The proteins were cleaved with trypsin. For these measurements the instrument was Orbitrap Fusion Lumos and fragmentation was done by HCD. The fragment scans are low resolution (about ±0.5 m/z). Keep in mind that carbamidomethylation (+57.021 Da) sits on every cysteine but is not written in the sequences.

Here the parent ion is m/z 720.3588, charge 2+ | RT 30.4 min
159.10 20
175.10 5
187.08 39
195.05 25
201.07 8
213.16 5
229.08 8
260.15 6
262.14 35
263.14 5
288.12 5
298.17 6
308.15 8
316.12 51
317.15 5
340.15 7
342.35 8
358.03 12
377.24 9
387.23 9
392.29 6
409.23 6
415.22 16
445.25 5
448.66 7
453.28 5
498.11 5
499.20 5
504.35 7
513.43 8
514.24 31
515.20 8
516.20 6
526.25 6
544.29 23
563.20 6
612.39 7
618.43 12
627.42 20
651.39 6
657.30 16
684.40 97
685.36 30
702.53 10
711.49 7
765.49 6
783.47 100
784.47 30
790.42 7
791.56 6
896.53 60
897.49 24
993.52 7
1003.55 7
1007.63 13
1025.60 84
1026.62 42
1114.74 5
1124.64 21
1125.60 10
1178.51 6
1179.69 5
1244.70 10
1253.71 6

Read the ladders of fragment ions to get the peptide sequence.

The precursor, m/z 720.3588 with charge state 2+, has neutral mass 1438.703 Da.

y series, C-terminal end first, starting from the mass of water plus a proton (19.018):
y1 175.10: +156.08 = R
y2 262.14: +87.04 = S
y3 377.24: +115.10 = D
y4 514.24: +137.00 = H
y5 627.42: +113.18 = L/I
y6 684.40: +56.98 = G
y7 783.47: +99.07 = V
y8 896.53: +113.06 = L/I
y9 1025.60: +129.07 = E
y10 1124.64: +99.04 = V
y11 1253.71: +129.07 = E
Taking the last y ion from MH+ leaves 186.00 = maybe W, or A + D, or E + G, or S + V; order not shown

Take a proton (1.007) as the start and read the b series from the N-terminus:
b(n) 187.08: +186.07 = maybe W, or A + D, or E + G, or S + V; order not shown
b(n) 316.12: +129.04 = E
b(n) 415.22: +99.10 = V
b(n) 544.29: +129.07 = E
b(n) 657.30: +113.01 = L/I
b(n) 1178.51: +521.21 = a gap, not read here
Remainder from the last b ion to MH+ minus water: 243.19 = maybe D + K/Q, or E + N, or G + W, or R + S; order not shown

Reading, N- to C-terminus: [186.07 Da]EVELVGLHDSR (unresolved stretches are given as masses). L stands for leucine or isoleucine, which have the same mass.

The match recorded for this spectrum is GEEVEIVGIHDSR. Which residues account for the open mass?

186.07 Da is GE, whose residues add up to 186.064.
The peptide's calculated mass is 1438.705 Da.

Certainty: confident, 99%
Peak annotations: y1 175.10 | y2 262.14 | y3 377.24 | y4 514.24 | y5 627.42 | y6 684.40 | y7 783.47 | y7^2 392.29 | y8 896.53 | y9 1025.60 | y9^2 513.43 | y10 1124.64 | y11 1253.71 | b2 187.08 | b3 316.12 | b4 415.22 | b5 544.29 | b6 657.30 | b11 1178.51 | y7-18 765.49 | y9-18 1007.63 | y11-18^2 618.43 | b3-18 298.17 | b5-18 526.25 | a2 159.10 | a3 288.12 | a4 387.23 | precursor-18^2 711.49 | y4 13C 515.20 | y6 13C 685.36 | y7 13C 784.47 | y8 13C 897.49 | y9 13C 1026.62 | y10 13C 1125.60 | b11 13C 1179.69